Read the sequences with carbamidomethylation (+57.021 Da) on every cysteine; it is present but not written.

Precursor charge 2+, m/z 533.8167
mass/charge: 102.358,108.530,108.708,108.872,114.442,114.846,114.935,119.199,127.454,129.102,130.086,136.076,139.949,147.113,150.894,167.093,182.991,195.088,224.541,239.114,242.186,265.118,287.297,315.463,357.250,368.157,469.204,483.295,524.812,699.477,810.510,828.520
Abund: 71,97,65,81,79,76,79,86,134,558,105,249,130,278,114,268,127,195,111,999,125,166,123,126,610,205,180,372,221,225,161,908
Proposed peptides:
* THETLKPLK (very high, 99%)
Modified residues: none
Chemical formula: C48H83N13O14
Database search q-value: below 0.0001
Protein: 2',5' RNA ligase (Fjoh_4276, A5FBZ1)
Protein positions: 105-113
Precursor neutral mass: 1065.619 Da
Residues the ladder does not order: L5-K6, P7-L8
Peak labels: y1-H2O 129.102 | y1-NH3 130.086 | y1 147.113 | b2 239.114 | y2-H2O 242.186 | y3 357.250 | b3 368.157 | b4 469.204 | y8(2+) 483.295 | precursor-H2O(2+) 524.812 | y6 699.477 | y7-H2O 810.510 | y7 828.520

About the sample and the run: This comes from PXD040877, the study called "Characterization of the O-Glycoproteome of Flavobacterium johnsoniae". Species: Flavobacterium johnsoniae UW101. Sample details: strain: UW101; extract: SDS-PAGE gel bands, trypsin digest. Cleaved with trypsin. Instrument: Orbitrap Fusion Lumos.